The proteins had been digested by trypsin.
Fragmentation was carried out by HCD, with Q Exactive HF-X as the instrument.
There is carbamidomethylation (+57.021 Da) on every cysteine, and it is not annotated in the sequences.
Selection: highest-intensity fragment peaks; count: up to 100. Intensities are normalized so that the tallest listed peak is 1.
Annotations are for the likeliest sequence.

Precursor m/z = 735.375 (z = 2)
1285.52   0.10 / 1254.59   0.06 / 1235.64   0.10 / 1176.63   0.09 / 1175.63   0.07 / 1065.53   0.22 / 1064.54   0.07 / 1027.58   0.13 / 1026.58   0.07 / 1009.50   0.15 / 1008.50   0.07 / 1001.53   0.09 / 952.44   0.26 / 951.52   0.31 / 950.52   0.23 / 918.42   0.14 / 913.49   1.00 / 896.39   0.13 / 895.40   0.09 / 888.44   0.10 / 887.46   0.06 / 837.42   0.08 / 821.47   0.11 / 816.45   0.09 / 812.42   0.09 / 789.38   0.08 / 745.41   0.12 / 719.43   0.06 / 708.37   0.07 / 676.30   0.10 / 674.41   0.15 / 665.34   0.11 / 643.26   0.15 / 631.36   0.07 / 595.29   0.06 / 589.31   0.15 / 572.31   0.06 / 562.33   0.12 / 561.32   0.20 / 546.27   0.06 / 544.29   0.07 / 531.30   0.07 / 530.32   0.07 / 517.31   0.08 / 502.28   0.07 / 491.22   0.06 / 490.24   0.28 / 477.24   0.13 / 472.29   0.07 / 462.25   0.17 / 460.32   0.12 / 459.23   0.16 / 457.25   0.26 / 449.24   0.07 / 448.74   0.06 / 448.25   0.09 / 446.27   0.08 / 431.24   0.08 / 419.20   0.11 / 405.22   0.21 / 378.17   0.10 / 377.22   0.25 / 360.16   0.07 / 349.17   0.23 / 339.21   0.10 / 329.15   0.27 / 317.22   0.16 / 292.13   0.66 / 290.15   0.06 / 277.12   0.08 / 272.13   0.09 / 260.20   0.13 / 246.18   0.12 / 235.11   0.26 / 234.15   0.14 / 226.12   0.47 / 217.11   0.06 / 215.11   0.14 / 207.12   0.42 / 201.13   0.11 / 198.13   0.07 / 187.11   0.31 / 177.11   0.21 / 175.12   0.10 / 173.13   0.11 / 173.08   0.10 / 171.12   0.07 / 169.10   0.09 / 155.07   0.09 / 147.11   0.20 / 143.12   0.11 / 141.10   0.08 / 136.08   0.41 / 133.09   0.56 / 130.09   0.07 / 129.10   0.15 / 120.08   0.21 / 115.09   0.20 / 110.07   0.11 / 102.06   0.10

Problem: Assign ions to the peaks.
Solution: 102.06 = immonium E, 129.10 = y1-H2O, 130.09 = y1-NH3, 136.08 = immonium Y, 147.11 = y1, 207.12 = a2, 234.15 = y2, 235.11 = b2, 292.13 = b3, 377.22 = a4, 405.22 = b4, 448.25 = y4, 595.29 = y5, 708.37 = y6, 888.44 = y8-CH4SO, 952.44 = y8, 1001.53 = y9-CH4SO, 1065.53 = y9, 1235.64 = y11

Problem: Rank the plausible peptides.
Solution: AYGLIDEIM(ox)VN(deam)SK [very strong, 99%]